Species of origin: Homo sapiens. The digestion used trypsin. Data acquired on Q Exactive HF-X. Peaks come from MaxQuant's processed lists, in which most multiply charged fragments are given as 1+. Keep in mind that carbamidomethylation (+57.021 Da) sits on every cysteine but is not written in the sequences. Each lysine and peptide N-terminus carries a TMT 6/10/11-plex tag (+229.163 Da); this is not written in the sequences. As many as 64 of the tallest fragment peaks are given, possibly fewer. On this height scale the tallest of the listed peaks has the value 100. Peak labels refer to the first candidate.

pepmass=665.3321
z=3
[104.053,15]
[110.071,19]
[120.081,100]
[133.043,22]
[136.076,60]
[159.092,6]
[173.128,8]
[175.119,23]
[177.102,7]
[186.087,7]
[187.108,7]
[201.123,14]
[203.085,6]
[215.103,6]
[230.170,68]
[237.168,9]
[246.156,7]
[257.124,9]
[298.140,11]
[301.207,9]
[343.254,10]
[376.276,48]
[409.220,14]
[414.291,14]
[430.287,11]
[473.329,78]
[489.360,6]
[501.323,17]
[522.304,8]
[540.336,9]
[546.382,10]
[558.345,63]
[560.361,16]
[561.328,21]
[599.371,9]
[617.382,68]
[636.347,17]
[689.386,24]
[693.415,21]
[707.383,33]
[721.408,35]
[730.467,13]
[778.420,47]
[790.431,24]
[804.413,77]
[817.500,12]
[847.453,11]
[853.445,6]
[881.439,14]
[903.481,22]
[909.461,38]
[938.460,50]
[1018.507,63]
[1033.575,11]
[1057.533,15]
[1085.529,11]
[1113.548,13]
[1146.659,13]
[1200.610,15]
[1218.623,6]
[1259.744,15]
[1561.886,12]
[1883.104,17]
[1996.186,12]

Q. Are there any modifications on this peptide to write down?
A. No, there is none to report.

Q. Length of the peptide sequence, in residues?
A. Its length is 16 residues.

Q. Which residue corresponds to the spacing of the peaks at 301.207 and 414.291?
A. The peaks are 113.084 apart, matching leucine or isoleucine (L/I) with residue mass 113.084.

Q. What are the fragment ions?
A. imm M 104.053, imm F 120.081, imm C(cam) 133.043, imm Y 136.076, internal-LS-CO 173.128, y1 175.119, internal-AN 186.087, internal-LS 201.123, internal-MA 203.085, cleaved tag 230.170, y2 246.156, internal-AAN 257.124, b1 301.207, y3 409.220, b2 414.291, a3 473.329, b3 501.323, y4 522.304, b4-H2O 540.336, b4 558.345, y5 636.347, a5 693.415, y6 707.383, b5 721.408, y7 778.420, a6 853.445, b6 881.439, y8 909.461, b7 938.460, a8 1057.533, b8 1085.529, y10 1113.548

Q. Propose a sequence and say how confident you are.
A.
1. ALSGYCGFMAANLYAR [very high, 99%]

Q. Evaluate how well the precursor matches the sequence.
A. The calculated value is m/z 665.3324, and the resulting error is -0.4 ppm.

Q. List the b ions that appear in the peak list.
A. b1, b2, b3, b4, b5, b6, b7 and b8.

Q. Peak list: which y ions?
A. y1, y2, y3, y4, y5, y6, y7, y8 and y10.